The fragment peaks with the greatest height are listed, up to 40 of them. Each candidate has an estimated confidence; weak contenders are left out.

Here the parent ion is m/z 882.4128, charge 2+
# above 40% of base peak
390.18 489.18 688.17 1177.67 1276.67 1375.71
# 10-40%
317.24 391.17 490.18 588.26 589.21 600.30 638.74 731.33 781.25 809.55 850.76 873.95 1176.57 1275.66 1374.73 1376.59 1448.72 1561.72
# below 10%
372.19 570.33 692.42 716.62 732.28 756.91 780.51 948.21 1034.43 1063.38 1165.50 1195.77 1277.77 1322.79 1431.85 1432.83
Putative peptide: (tmt)-SPGEMGC(cam)DIVVGEGQ 0.99
Formula: C69[13C]4H119N18[15N]O27S2; Bonds covered: 8 of 14; Peptide ends: one end was not made by the enzyme; Residues whose order the peaks leave open: P2-E4, G6-D8, E13-Q15
Fragment assignments:
| m/z | ion |
|---|---|
| 390.18 | y4 |
| 489.18 | y5 |
| 1374.73 | b11 |
| 1275.66 | b10 |
| 588.26 | y6 |
| 1176.57 | b9 |
| 317.24 | b1 |
| 490.18 | y5 isotope |
| 391.17 | y4 isotope |
| 600.30 | b4 |
| 731.33 | b5 |
| 372.19 | y4-H2O |
| 570.33 | y6-H2O |
| 1431.85 | b12 |
| 1432.83 | b12 isotope |
| 1063.38 | b8 |

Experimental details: The biological material was derived from Paratrimastix pyriformis. The sample: material: cells; tmt channels: differential centrifugation subcellular fractions (LOPIT). The sample was digested using trypsin. Instrument: Orbitrap Fusion; fragmentation: CID. Fragment masses are of low resolution, good to about 0.5 m/z.